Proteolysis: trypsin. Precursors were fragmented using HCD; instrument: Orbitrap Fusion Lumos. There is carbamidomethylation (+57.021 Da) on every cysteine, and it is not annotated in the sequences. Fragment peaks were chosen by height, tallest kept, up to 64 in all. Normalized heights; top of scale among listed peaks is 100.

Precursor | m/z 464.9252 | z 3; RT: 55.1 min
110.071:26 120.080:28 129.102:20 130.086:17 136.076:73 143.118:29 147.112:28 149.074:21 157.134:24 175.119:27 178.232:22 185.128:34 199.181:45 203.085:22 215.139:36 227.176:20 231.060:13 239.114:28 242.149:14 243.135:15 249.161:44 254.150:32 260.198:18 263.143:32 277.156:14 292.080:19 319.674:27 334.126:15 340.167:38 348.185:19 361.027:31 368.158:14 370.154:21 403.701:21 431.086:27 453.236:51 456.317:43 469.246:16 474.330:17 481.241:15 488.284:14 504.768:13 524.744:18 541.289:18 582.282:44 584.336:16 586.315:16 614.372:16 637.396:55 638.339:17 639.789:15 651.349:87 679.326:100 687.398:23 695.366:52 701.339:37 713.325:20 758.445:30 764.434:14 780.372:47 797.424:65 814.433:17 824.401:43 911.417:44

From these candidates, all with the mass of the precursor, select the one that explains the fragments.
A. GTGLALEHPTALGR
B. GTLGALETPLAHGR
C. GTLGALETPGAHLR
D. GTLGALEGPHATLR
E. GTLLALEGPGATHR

E. Matches (b and y ions) = 2 for A, 1 for B, 1 for C, 1 for D and 9 for E.

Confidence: very strong
Fragment annotation:
175.119	y1
541.289	y5
638.339	y6
319.674	y6^2+
695.366	y7
348.185	y7^2+
824.401	y8
469.246	y9^2+
504.768	y10^2+
403.701	y8-H2O^2+
254.150	b3-H2O
110.071	immonium H
Probably mixed in: LETHMTPEMFR (3+), giving b2 243.135, b4 481.241, y5 679.326, y6 780.372, y7 911.417